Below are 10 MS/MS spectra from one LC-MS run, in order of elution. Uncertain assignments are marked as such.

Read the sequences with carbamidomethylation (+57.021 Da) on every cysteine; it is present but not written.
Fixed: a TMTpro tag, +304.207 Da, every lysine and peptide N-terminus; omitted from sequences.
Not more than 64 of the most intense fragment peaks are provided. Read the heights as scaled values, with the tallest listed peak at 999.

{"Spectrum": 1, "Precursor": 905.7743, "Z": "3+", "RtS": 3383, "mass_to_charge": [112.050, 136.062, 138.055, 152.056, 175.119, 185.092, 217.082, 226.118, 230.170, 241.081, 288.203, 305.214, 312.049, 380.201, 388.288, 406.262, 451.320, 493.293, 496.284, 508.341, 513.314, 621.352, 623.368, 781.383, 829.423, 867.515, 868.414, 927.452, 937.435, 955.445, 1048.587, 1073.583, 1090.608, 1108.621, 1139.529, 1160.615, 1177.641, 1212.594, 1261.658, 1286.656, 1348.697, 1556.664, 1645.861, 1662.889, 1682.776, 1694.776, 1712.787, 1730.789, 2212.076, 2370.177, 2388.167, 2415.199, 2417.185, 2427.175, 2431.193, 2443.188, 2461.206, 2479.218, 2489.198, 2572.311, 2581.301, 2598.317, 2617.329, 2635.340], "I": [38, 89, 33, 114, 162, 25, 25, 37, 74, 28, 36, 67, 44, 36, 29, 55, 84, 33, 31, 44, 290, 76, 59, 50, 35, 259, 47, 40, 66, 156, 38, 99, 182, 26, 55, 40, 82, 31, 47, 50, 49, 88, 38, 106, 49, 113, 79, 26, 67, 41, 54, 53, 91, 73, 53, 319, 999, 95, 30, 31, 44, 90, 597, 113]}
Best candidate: TSQCSSPSLSTSPGS[Phospho]PTRPQIR
Confidence in the match: 65%
Not ruled out: TSQCSSPSLSTS[Phospho]PGSPTRPQIR (30%)
Species: Mus musculus
Observed mass: 2714.301 Da
Ions assigned, taking the likeliest candidate: 175.12 y1, 288.20 y2, 305.21 whole tag, 406.26 b1, 493.29 b2, 496.28 y4-NH3, 513.31 y4, 621.35 b3, 781.38 b4, 867.52 y7, 868.41 b5, 927.45 a6, 937.44 b6-H2O, 955.45 b6, 1090.61 y10-H3PO4, 1139.53 b8, 1177.64 y11-H3PO4, 1662.89 y16-H3PO4, 2212.08 y21-H3PO4

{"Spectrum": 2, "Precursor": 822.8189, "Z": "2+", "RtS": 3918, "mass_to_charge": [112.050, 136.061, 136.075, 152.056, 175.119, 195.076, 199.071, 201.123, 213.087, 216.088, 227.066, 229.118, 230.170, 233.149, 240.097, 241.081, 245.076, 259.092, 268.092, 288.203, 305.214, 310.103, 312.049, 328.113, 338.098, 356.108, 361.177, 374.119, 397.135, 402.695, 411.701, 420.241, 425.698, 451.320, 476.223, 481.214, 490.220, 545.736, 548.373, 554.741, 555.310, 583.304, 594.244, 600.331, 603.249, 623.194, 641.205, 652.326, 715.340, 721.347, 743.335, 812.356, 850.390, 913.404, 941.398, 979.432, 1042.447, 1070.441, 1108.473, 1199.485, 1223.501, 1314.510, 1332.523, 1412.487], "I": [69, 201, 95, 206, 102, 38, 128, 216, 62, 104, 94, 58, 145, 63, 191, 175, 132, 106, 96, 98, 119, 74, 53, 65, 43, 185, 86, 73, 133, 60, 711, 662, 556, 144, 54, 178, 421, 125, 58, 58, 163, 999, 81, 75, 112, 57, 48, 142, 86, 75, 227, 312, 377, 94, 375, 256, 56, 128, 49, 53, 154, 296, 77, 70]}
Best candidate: DYCS[Phospho]EEEDIT
Confidence in the match: 99%
Not ruled out: n/a
Species: Mus musculus
Observed mass: 1643.623 Da
Residues whose order the peaks leave open: S4-D8, I9-T10
Ions assigned: 136.08 Y immonium, 233.15 y2, 305.21 whole tag, 356.11 internal EED-H2O, 374.12 internal EED, 420.24 b1, 555.31 a2, 583.30 b2, 715.34 a3, 743.34 b3, 812.36 b4-H3PO4, 941.40 b5-H3PO4, 1070.44 b6-H3PO4, 1199.49 b7-H3PO4, 1314.51 b8-H3PO4, 1412.49 b8

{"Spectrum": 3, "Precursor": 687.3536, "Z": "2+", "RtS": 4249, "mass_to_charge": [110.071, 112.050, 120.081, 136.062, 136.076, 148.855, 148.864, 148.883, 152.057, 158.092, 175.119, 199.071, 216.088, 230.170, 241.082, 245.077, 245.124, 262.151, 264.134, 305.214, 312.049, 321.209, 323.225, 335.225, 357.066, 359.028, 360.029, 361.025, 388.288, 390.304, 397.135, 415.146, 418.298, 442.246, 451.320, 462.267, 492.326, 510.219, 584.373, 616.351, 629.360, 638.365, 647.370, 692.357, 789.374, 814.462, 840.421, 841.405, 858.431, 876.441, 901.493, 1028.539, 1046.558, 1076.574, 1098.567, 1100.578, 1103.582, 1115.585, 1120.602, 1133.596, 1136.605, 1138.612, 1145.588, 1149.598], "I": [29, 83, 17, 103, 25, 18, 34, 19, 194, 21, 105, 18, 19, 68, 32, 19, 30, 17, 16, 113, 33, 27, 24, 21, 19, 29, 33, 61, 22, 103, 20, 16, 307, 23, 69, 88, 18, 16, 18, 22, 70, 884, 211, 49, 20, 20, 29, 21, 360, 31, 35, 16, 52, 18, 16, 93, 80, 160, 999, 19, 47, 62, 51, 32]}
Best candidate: LPS[Phospho]TESLSR
Confidence in the match: 98%
Not ruled out: n/a
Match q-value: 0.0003
Species: Mus musculus
Observed mass: 1372.693 Da
Residues whose order the peaks leave open: P2-S3, T4-E5, S6-L7
Ions assigned: 158.09 y1-NH3, 175.12 y1, 245.12 y2-NH3, 262.15 y2, 305.21 whole tag, 390.30 a1, 418.30 b1, 462.27 y4, 584.37 b3-H3PO4, 638.37 precursor-H3PO4^2+, 692.36 y6, 814.46 b5-H3PO4, 858.43 y8-H3PO4, 901.49 b6-H3PO4

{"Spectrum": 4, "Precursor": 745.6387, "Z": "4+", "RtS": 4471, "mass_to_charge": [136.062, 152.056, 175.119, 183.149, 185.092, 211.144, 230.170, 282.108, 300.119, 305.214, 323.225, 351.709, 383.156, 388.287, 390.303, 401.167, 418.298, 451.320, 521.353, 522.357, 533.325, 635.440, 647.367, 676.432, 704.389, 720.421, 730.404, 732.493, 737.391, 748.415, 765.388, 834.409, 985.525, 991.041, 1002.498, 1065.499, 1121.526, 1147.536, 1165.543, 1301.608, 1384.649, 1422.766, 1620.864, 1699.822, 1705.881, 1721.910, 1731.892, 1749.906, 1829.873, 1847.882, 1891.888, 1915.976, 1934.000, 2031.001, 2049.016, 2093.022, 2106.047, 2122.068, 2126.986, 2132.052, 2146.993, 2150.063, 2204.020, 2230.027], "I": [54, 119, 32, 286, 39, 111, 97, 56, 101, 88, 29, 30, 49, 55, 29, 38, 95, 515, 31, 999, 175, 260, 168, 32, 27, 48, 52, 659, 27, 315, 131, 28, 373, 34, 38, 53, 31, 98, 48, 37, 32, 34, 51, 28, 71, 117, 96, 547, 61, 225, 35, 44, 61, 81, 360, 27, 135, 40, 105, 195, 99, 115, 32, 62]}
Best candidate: LDNTPAS[Phospho]PPRSPTEPSDTPIAK
Confidence in the match: 80%
Not ruled out: LDNTPASPPRS[Phospho]PTEPSDTPIAK (10%); LDNTPASPPRSPT[Phospho]EPSDTPIAK (10%)
Species: Mus musculus
Observed mass: 2978.526 Da
Ions assigned, taking the likeliest candidate: 183.15 internal PI-CO, 185.09 internal SP, 211.14 internal PI, 282.11 internal PSD-H2O, 300.12 internal PSD, 305.21 whole tag, 390.30 a1, 401.17 internal PSDT, 418.30 b1, 451.32 y1, 522.36 y2, 533.33 b2, 635.44 y3, 647.37 b3, 720.42 a4, 730.40 y11^2+, 732.49 y4, 748.42 b4, 985.53 b7-H3PO4, 1065.50 b7-H2O, 1422.77 b11-H3PO4, 1620.86 b13-H3PO4, 1749.91 b14-H3PO4, 1829.87 b14-H2O, 1847.88 b14, 1934.00 b16-H3PO4, 2049.02 b17-H3PO4, 2146.99 b17, 2150.06 b18-H3PO4, 2230.03 b18-H2O

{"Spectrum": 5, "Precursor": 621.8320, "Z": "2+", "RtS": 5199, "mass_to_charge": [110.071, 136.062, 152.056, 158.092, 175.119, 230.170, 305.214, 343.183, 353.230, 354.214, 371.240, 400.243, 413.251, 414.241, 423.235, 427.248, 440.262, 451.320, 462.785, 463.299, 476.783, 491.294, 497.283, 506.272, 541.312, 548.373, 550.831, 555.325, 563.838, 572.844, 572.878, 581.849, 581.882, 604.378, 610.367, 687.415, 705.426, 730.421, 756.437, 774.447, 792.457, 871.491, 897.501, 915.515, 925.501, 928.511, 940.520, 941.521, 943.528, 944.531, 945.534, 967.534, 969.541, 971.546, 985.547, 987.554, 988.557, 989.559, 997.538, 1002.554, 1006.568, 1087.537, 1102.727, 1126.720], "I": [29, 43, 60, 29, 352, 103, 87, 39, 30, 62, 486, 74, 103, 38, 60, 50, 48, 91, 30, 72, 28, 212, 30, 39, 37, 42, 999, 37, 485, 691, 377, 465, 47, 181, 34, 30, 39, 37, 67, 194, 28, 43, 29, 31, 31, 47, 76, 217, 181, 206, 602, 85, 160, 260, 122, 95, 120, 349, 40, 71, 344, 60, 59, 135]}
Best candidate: WLTS[Phospho]PVR
Confidence in the match: 99%
Not ruled out: n/a
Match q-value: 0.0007
Observed mass: 1241.649 Da
Residues whose order the peaks leave open: P5-V6
Ions assigned: 158.09 y1-NH3, 175.12 y1, 305.21 whole tag, 353.23 y3-H2O, 354.21 y3-NH3, 371.24 y3, 440.26 y4-H3PO4, 463.30 a1, 491.29 b1, 541.31 y5-H3PO4, 572.84 precursor-H3PO4^2+, 604.38 b2, 687.42 b3-H2O, 705.43 b3, 774.45 b4-H3PO4

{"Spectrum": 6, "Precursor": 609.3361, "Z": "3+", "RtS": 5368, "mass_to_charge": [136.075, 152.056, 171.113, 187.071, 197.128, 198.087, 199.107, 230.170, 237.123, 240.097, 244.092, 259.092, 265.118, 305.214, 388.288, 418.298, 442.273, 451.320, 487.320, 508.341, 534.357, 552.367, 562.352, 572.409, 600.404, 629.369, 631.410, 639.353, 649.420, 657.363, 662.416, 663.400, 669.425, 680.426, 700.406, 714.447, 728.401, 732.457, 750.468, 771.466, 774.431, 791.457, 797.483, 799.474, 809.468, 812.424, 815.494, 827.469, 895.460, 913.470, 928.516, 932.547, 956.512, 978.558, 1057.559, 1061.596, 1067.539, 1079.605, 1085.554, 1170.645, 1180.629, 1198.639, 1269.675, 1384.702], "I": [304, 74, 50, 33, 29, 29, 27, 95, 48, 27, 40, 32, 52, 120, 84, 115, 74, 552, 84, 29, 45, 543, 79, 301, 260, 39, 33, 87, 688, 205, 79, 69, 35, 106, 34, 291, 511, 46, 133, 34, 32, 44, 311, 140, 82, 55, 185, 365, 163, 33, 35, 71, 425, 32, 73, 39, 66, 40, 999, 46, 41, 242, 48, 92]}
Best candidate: IS[Phospho]LNTYTPTK
Confidence in the match: 99%
Not ruled out: n/a
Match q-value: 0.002
Species: Mus musculus
Observed mass: 1824.986 Da
Residues whose order the peaks leave open: S2-N4
Ions assigned: 136.08 Y immonium, 305.21 whole tag, 418.30 b1, 451.32 y1, 487.32 b2-H3PO4, 534.36 y2-H2O, 552.37 y2, 600.40 b3-H3PO4, 631.41 y3-H2O, 649.42 y3, 714.45 b4-H3PO4, 732.46 y4-H2O, 750.47 y4, 812.42 b4, 815.49 b5-H3PO4, 895.46 b5-H2O, 913.47 b5, 978.56 b6-H3PO4, 1079.61 b7-H3PO4

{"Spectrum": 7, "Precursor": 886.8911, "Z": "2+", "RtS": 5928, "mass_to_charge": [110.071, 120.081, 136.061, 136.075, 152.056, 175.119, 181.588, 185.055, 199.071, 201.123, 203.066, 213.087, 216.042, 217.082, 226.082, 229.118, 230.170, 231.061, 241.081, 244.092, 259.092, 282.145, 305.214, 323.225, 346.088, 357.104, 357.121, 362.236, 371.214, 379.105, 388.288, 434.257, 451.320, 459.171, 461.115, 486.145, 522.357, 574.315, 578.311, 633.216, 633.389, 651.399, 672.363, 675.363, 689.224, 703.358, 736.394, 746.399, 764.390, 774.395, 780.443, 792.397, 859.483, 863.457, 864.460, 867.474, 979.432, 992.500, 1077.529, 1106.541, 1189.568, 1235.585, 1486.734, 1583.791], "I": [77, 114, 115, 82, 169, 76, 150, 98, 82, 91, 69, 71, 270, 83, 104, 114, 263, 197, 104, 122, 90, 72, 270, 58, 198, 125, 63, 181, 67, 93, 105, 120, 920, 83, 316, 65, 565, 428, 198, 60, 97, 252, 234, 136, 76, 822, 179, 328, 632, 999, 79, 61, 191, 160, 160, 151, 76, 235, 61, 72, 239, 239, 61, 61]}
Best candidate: ESGWVENEIYY[Phospho]
Confidence in the match: 90%
Not ruled out: n/a
Species: Mus musculus
Observed mass: 1771.768 Da
Residues whose order the peaks leave open: S2-G3, I9-Y11
Ions assigned: 136.08 Y immonium, 216.04 Y(ph) immonium, 305.21 whole tag, 434.26 b1, 578.31 b3, 736.39 a4, 764.39 b4, 863.46 b5, 864.46 b5 M+1, 992.50 b6, 1106.54 b7, 1235.59 b8

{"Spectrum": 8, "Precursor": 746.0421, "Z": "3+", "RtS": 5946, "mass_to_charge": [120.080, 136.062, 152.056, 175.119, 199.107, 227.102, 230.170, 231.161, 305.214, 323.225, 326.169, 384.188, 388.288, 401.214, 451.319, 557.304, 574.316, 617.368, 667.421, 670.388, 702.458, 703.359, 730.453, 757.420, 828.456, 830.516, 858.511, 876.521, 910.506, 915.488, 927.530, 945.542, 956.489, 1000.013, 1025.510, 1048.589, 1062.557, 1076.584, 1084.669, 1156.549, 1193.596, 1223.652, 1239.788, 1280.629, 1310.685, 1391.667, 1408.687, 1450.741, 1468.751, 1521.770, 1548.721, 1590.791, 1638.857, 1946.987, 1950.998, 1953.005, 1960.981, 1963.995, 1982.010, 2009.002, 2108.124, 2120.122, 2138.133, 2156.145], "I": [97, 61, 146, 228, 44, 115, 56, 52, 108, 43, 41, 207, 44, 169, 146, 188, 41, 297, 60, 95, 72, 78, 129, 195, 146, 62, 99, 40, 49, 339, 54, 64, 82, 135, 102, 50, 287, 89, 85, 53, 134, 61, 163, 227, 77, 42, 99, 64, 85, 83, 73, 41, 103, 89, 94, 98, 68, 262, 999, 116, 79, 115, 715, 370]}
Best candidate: RSS[Phospho]LQSMFSASLGVPER
Confidence in the match: 65%
Not ruled out: RS[Phospho]SLQSMFSASLGVPER (30%)
Species: Mus musculus
Observed mass: 2235.104 Da
Ions assigned, taking the likeliest candidate: 120.08 F immonium, 175.12 y1, 199.11 internal PE-CO, 227.10 internal PE, 231.16 b1^2+, 305.21 whole tag, 326.17 internal VPE, 384.19 y3-NH3, 401.21 y3, 557.30 y5, 617.37 b3-H3PO4, 670.39 y6, 730.45 b4-H3PO4, 757.42 y7, 828.46 y8, 858.51 b5-H3PO4, 915.49 y9, 945.54 b6-H3PO4, 956.49 b5, 1025.51 b6-H2O, 1062.56 y10, 1076.58 b7-H3PO4, 1156.55 b7-H2O, 1193.60 y11, 1223.65 b8-H3PO4, 1280.63 y12, 1310.69 b9-H3PO4, 1391.67 y13-NH3, 1468.75 b11-H3PO4, 1521.77 y14, 1548.72 b11-H2O, 1590.79 y15-H3PO4, 1638.86 b13-H3PO4

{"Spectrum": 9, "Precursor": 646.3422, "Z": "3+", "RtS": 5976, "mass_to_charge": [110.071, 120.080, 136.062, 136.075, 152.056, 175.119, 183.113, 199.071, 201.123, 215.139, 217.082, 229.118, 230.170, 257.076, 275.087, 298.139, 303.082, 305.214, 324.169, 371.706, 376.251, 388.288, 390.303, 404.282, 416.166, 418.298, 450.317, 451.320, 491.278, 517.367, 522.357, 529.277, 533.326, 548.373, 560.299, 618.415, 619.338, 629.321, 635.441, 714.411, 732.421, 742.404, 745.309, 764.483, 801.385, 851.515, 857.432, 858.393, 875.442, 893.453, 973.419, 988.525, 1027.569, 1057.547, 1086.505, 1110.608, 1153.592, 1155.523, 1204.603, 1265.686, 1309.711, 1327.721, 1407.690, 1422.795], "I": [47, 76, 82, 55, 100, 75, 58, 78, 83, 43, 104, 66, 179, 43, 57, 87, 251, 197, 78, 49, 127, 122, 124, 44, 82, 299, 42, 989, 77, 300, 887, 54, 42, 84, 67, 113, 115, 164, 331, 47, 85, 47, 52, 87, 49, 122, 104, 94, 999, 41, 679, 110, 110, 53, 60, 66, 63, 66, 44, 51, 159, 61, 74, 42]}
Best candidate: ADS[Phospho]SLDLSELAK
Confidence in the match: 85%
Not ruled out: ADSS[Phospho]LDLSELAK (10%)
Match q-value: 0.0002
Species: Mus musculus
Observed mass: 1936.005 Da
Residues whose order the peaks leave open: S3-S4
Ions assigned, taking the likeliest candidate: 183.11 internal SL-H2O, 199.07 internal SE-H2O, 201.12 internal SL, 217.08 internal SE, 229.12 internal LD, 305.21 whole tag, 376.25 b1, 451.32 y1, 491.28 b2, 522.36 y2, 560.30 b3-H3PO4, 618.42 y3-NH3, 635.44 y3, 745.31 b4, 764.48 y4, 851.52 y5, 858.39 b5, 875.44 b6-H3PO4, 973.42 b6, 988.53 b7-H3PO4, 1086.51 b7, 1155.52 b8-H2O, 1204.60 b9-H3PO4

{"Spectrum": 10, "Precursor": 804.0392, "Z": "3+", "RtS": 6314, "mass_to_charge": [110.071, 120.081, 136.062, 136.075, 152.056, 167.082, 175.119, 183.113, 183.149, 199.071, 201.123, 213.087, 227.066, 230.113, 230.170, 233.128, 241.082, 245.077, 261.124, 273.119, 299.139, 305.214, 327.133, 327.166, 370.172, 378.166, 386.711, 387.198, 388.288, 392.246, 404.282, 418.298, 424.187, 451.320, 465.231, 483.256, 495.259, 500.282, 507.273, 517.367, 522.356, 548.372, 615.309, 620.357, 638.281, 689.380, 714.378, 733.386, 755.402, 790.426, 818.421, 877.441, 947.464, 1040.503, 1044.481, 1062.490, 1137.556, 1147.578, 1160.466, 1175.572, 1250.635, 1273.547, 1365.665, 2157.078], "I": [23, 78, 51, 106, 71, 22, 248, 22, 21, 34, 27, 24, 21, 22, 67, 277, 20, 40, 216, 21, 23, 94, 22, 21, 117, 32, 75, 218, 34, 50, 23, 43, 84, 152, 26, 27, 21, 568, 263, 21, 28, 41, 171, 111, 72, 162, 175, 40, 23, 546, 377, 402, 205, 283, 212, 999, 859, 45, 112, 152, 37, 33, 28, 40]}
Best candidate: SDLS[Phospho]EEDLPYYVDLPDR
Confidence in the match: 99%
Not ruled out: n/a
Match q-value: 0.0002
Species: Mus musculus
Observed mass: 2409.096 Da
Residues whose order the peaks leave open: S4-E6, P15-D16
Ions assigned: 136.08 Y immonium, 175.12 y1, 213.09 internal PD, 227.07 internal ED-H2O, 233.13 internal PY-CO, 245.08 internal ED, 261.12 internal PY, 273.12 y2-NH3, 299.14 internal YY-CO, 305.21 whole tag, 327.13 internal YY, 370.17 y3-NH3, 378.17 internal YVD, 387.20 y3, 392.25 b1, 424.19 internal PYY, 483.26 y4-NH3, 500.28 y4, 507.27 b2, 615.31 y5, 620.36 b3, 638.28 internal PYYVD, 689.38 b4-H3PO4, 714.38 y6, 818.42 b5-H3PO4, 877.44 y7, 947.46 b6-H3PO4, 1040.50 y8, 1062.49 b7-H3PO4, 1137.56 y9, 1160.47 b7, 1175.57 b8-H3PO4, 1250.64 y10, 1273.55 b8, 1365.67 y11

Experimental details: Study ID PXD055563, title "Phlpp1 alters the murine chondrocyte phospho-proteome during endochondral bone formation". Sample source (organism): Mus musculus. Experimental condition: material: chondrocytes; extract: phosphopeptide enriched (Fe-NTA); fraction: 06. The enzyme used for digestion was trypsin. Mass spectrometer: Orbitrap Fusion Lumos.